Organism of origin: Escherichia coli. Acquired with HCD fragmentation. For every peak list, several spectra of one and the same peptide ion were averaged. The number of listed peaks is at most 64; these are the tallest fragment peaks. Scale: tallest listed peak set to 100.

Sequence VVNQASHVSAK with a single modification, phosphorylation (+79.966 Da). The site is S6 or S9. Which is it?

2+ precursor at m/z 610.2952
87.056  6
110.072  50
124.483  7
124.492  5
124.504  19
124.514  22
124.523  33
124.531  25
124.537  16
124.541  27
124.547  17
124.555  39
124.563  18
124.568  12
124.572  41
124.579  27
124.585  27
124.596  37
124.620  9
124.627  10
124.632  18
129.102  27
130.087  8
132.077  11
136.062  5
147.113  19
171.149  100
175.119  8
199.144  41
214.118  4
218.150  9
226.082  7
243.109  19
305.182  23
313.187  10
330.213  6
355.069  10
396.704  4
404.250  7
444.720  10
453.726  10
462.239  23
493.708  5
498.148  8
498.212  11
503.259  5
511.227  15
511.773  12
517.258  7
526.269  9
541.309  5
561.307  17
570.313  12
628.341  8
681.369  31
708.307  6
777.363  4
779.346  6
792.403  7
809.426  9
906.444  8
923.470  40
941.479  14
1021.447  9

The modification is on S6: VVNQAS[Phospho]HVSAK. There is a fit between y3 at 305.182, y4 at 404.250 and y5 at 541.309 and S6, and none between y3 at 305.182, y4 at 404.250 and y5 at 541.309 and S9.

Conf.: near certain, 99%
Interpreted peaks: 147.113 y1, 218.150 y2, 305.182 y3, 404.250 y4, 541.309 y5, 708.307 y6, 779.346 y7, 1021.447 y9, 511.227 y9 2+, 199.144 b2, 313.187 b3, 129.102 y1-H2O, 130.087 y1-NH3, 681.369 y7-H3PO4, 809.426 y8-H3PO4, 923.470 y9-H3PO4, 462.239 y9-H3PO4 2+, 511.773 y10-H3PO4 2+, 171.149 a2, 561.307 precursor-H3PO4 2+, 214.118 internal-VN, 243.109 internal-NQ, 87.056 imm. N, 110.072 imm. H